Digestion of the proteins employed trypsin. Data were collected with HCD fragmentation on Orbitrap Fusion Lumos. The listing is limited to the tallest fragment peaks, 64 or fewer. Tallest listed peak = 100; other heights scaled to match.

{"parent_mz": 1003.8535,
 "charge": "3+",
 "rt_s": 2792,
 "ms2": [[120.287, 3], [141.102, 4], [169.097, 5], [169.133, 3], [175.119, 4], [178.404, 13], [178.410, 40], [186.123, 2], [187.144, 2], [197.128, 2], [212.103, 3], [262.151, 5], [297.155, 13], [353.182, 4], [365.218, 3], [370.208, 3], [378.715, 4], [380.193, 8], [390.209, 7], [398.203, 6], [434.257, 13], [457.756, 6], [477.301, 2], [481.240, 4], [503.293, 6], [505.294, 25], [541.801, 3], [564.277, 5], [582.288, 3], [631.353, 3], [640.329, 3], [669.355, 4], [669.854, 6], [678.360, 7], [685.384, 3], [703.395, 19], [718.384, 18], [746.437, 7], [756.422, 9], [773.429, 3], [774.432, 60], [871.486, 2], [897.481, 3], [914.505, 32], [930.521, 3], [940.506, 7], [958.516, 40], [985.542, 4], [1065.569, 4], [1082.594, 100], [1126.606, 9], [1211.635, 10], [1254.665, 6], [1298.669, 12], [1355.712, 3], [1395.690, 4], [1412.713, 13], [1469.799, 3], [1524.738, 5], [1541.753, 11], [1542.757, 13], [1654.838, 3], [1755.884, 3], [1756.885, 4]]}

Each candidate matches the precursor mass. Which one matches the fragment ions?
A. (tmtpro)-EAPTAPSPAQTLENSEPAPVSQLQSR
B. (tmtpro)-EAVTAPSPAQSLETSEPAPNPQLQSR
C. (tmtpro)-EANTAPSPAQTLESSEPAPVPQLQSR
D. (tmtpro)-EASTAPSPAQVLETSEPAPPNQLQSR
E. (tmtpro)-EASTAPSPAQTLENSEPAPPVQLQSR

Candidate A.

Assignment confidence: almost certain, 99%
Annotated peaks:
175.119 → y1+ +R
262.151 → y2+ +S
390.209 → y3+ +Q
503.293 → y4+ +L
631.353 → y5+ +Q
718.384 → y6+ +S
914.505 → y8+ +PV
457.756 → y8++
985.542 → y9+ +A
1082.594 → y10+ +P
541.801 → y10++
1211.635 → y11+ +E
1298.669 → y12+ +S
1412.713 → y13+ +N
1541.753 → y14+ +E
1654.838 → y15+ +L
1755.884 → y16+ +T
434.257 → b1+ +(tmtpro)-E
505.294 → b2+ +A
703.395 → b4+ +PT
774.432 → b5+ +A
871.486 → b6+ +P
958.516 → b7+ +S
1126.606 → b9+ +PA
1254.665 → b10+ +Q
1355.712 → b11+ +T
897.481 → y8-NH3+
1065.569 → y10-NH3+
1395.690 → y13-NH3+
1524.738 → y14-NH3+
685.384 → b4-H2O+
756.422 → b5-H2O+
940.506 → b7-H2O+
477.301 → a2+
746.437 → a5+
930.521 → a7+
141.102 → int AP-CO
169.097 → int AP
169.133 → int PV-CO
197.128 → int PV
297.155 → int PAQ
353.182 → int APSP
365.218 → int PAPV
370.208 → int QLQ
398.203 → int PAQT
481.240 → int PSPAQ
582.288 → int PSPAQT
640.329 → int PAQTLE
1542.757 → y14+ M+1
1756.885 → y16+ M+1